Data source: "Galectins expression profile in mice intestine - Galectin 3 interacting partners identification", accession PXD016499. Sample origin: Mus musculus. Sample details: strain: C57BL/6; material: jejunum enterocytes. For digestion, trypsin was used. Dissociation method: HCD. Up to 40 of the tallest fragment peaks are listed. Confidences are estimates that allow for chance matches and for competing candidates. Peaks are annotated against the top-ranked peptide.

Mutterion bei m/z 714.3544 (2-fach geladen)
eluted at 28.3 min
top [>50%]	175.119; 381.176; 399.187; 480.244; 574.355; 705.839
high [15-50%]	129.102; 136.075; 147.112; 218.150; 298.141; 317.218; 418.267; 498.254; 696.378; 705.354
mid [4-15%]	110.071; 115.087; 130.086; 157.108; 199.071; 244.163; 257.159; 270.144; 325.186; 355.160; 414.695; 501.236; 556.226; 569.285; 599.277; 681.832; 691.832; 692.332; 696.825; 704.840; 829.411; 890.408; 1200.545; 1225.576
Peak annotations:
Y immonium	136.075
y1-H2O	157.108
y1	175.119
y2-NH3	257.159
p-H2O^2	705.354
p-NH3^2	705.839
y6	829.411
b8	890.408
y10	1200.545
Peptide call: RANGAEYQTYVR
Confidence: 0.90
PTMs: none
Elemental formula: C61H94N20O20
Precursor mass error: -0.8 ppm
Protein match: Sucrase-isomaltase, intestinal (Sis, F8VQM5)
Residues: 425-436
Neutral mass: 1426.694 Da
Order taken from the database: R1-A2, N3-E6, Y7-Q8, T9-V11